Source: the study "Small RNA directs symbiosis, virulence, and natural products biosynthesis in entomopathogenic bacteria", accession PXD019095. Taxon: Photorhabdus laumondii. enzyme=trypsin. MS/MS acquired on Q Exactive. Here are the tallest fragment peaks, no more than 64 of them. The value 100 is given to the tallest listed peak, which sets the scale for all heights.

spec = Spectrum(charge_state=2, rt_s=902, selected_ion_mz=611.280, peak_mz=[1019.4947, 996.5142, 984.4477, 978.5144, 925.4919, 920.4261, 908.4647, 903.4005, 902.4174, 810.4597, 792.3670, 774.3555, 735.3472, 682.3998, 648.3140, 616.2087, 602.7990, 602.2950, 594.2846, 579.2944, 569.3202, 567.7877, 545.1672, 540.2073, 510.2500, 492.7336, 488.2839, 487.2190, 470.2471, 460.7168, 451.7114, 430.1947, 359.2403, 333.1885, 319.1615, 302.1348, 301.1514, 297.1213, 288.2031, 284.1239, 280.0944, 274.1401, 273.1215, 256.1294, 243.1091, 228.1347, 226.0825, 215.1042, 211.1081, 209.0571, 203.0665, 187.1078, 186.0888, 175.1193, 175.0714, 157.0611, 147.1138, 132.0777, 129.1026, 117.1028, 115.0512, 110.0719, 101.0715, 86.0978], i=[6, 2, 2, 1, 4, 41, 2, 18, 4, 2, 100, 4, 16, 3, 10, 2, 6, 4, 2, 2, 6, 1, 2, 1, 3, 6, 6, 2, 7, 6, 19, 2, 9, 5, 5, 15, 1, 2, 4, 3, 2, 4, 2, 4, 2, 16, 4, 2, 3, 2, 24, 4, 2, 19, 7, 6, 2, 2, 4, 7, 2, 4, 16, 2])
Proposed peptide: SDVQGSC[Carbamidomethyl]EAIR
Probability: 0.99
Modifications: carbamidomethylation on C7
Monoisotopic mass: 1220.5456 Da
Backbone bonds with an ion: 9 of 10
Protein match: Translation initiation factor IF-2 (infB, Q7MYY7)
Location: 714-724
Species: Photorhabdus laumondii
Precursor neutral mass: 1220.545 Da
Assignments:
86.0978  imm(L/I)
101.0715  imm(Q)
175.0714  a2
175.1193  y1
186.0888  int(QG)
187.1078  int(DV-CO)
203.0665  b2
215.1042  int(DV)
228.1347  int(VQ)
273.1215  int(QGS)
274.1401  a3
284.1239  b3-H2O
288.2031  y2
302.1348  b3
359.2403  y3
430.1947  b4
451.7114  y8-H2O++
460.7168  y8++
487.2190  b5
488.2839  y4
510.2500  y9++
648.3140  y5
735.3472  y6
774.3555  y7-H2O
792.3670  y7
902.4174  y8-H2O
903.4005  y8-NH3
920.4261  y8
1019.4947  y9